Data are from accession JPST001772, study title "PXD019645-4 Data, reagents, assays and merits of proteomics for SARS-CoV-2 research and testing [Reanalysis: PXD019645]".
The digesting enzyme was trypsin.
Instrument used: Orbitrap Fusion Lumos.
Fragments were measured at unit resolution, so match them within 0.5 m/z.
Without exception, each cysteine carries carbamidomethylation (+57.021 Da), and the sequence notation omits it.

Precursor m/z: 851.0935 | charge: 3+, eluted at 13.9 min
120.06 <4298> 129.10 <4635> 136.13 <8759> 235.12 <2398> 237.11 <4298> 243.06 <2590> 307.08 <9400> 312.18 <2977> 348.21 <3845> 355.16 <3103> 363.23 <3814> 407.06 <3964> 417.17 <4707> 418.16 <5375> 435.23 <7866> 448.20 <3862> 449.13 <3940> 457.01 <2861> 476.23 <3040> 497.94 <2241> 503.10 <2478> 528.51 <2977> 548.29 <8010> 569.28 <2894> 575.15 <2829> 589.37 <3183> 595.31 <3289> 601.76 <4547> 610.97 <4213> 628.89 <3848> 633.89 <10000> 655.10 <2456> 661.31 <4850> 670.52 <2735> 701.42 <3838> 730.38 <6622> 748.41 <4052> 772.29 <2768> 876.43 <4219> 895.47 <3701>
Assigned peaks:
m/z 307.08: y2
m/z 435.23: y3
m/z 661.31: y5
m/z 876.43: y7
m/z 312.18: b3
m/z 449.13: b4
m/z 748.41: b7
m/z 895.47: b8
m/z 448.20: b8²⁺
m/z 569.28: b11²⁺
m/z 633.89: b12²⁺
m/z 129.10: y1-H2O
m/z 417.17: y3-H2O
m/z 772.29: y6-NH3
m/z 730.38: b7-H2O
m/z 548.29: y4 or b5
m/z 120.06: Imm-F
m/z 136.13: Imm-Y
Best candidate: TPLHVSIM[+15.9949]AGNEYVFSQLLQCK [very strong]
Elemental formula: C113H179N29O34S2
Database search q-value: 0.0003
Order not shown by the fragments: T1-L3, V5-I7, A9-N11, Y13-F15, S16-Q17, C21-K22